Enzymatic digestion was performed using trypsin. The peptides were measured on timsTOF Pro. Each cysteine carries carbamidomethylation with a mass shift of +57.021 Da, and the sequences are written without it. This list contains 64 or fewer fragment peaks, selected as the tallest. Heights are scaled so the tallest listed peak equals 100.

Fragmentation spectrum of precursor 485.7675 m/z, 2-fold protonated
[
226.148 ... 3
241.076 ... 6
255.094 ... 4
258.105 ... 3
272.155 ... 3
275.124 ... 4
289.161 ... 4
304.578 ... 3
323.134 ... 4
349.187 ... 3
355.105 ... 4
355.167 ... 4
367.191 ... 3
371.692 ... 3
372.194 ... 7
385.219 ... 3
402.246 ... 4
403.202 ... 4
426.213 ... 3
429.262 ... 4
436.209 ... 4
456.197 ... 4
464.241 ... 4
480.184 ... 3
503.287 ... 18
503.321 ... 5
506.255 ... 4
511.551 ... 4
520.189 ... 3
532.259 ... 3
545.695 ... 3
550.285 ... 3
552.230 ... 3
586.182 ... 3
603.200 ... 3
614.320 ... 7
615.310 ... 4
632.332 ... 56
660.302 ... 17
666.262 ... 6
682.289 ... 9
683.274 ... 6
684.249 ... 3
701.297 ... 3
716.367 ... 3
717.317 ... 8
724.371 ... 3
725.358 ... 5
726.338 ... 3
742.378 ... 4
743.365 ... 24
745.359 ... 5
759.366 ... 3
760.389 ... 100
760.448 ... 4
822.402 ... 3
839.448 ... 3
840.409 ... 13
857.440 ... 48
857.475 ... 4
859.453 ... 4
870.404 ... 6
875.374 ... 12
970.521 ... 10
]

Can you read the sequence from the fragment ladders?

With a charge of 2+, the precursor at m/z 485.7675 amounts to 969.520 Da as a neutral molecule.

Series: y; read from: C-terminus; start: water plus a proton (19.018):
y2 289.161: +270.143 = maybe N + R; order not shown
y3 402.246: +113.085 = L/I
y4 503.287: +101.041 = T
y5 632.332: +129.045 = E
y6 760.389: +128.057 = Q
y7 857.440: +97.051 = P
Beyond the last y ion, up to the whole peptide (MH+): 113.09 = L/I

Putting the steps together: LPQETL<gap 270.143>. This is not a full sequence. L is written for L/I.

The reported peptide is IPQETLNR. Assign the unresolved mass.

NR weighs 270.144, for the gap of 270.143.
Its calculated mass is 969.524 Da, and the precursor gives 969.520.

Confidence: secure, 99%
Fragment assignments:
760.39 y6
632.33 y5
857.44 y7
743.37 y6-NH3
503.29 y4
840.41 y7-NH3
970.52 precursor
614.32 y5-H2O
372.19 y6-NH3^2+
615.31 y5-NH3
289.16 y2
402.25 y3
742.38 y6-H2O
371.69 y6-H2O^2+
258.11 internal QE
385.22 y3-NH3
839.45 y7-H2O